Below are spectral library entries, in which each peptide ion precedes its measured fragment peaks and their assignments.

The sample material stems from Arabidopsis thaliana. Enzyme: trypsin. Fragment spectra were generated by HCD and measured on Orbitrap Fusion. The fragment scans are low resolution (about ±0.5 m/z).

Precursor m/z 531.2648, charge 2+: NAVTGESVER
201.1	5	?
226.1	6	?
234.1	4	?
257.1	4	a3
267.1	5	b3-H2O
268.1	6	b3-NH3
269.1	3	?
285.2	26	b3
286.1	4	?
287.1	4	y2-NH3
386.1	3	?
389.2	3	y7^2+
424.5	12	?
429.9	4	?
490.3	11	y4
491.4	5	?
513.3	20	?
514.2	11	?
522.4	5	p-H2O^2+
614.3	5	?
619.3	5	y5
631.3	4	a7
676.3	32	y6
677.3	12	y6 isotope
678.3	4	?
679.3	4	?
680.2	5	?
681.3	4	?
733.3	4	?
759.5	3	y7-H2O
777.4	100	y7
778.4	42	y7 isotope
779.5	3	?
780.2	3	?
848.4	5	?
859.5	3	?
876.5	36	y8
877.6	27	?
957.5	9	?
958.5	6	?
ID confidence: firm

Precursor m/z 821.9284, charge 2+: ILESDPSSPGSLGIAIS
201.1	26	y2-H2O
203.1	32	?
209.1	28	b2-H2O
212.1	31	?
219.1	46	y2
227.2	50	b2
228.1	27	?
242.2	37	?
243.2	26	?
322.2	25	?
355.2	33	?
356.2	37	b3
443.2	23	b4
445.1	32	?
511.2	61	?
558.3	60	b5
559.2	27	b5 isotope
578.4	32	?
584.0	24	?
596.3	55	?
597.2	23	?
620.7	44	?
626.4	25	?
683.4	50	?
684.3	24	?
709.4	41	?
742.5	24	b7
792.0	24	?
793.4	30	?
804.2	24	?
811.4	42	b8-H2O
814.4	32	y9
828.6	25	?
829.4	55	b8
867.6	30	?
1070.5	28	b11
1222.6	24	b13-H2O
1240.6	100	b13
1241.6	60	b13 isotope
1320.5	27	?
ID confidence: firm